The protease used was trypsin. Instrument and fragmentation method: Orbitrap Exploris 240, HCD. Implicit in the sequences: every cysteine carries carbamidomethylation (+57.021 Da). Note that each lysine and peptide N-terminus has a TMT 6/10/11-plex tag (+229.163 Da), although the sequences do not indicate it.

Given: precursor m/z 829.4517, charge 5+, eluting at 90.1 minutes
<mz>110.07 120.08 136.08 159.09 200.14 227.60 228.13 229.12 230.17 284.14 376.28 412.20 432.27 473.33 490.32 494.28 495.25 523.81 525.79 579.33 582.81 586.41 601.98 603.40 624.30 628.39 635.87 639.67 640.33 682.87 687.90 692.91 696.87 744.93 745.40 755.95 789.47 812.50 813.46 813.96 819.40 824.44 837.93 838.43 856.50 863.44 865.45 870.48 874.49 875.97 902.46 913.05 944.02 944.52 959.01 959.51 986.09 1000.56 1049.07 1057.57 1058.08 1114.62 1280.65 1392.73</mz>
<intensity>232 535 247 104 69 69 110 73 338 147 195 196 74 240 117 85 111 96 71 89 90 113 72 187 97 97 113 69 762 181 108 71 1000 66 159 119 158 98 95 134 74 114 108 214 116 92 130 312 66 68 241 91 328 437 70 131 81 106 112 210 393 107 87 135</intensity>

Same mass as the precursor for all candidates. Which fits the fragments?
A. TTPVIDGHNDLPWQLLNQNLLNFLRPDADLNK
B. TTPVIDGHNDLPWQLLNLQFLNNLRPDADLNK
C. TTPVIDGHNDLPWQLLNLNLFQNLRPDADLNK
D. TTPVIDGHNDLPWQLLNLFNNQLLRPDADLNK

D, namely TTPVIDGHNDLPWQLLNLFNNQLLRPDADLNK. Ion types: b and y; matched: 20 for A, 21 for B, 21 for C and 23 for D.

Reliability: 99%
Ion assignments: y1 at 376.28, y2 at 490.32, y3 at 603.40, y5 at 789.47, y8++ at 579.33, y9++ at 635.87, y12++ at 813.46, y13++ at 870.48, y14++ at 944.02, y15++ at 1000.56, y16++ at 1057.57, b2 at 432.27, b4 at 628.39, b6 at 856.50, b8++ at 525.79, b9++ at 582.81, b10++ at 640.33, b11 at 1392.73, b11++ at 696.87, b12++ at 745.40, b13++ at 838.43, b14++ at 902.46, b15++ at 959.01, y16-NH3++ at 1049.07, internal-LN-CO at 200.14, internal-LN at 228.13, internal-ID at 229.12, internal-PW at 284.14, internal-PWQ at 412.20, immonium H at 110.07, immonium F at 120.08, immonium W at 159.09, tag ion at 230.17, y12++ iso1 at 813.96, y14++ iso1 at 944.52, b15++ iso1 at 959.51, y16++ iso1 at 1058.08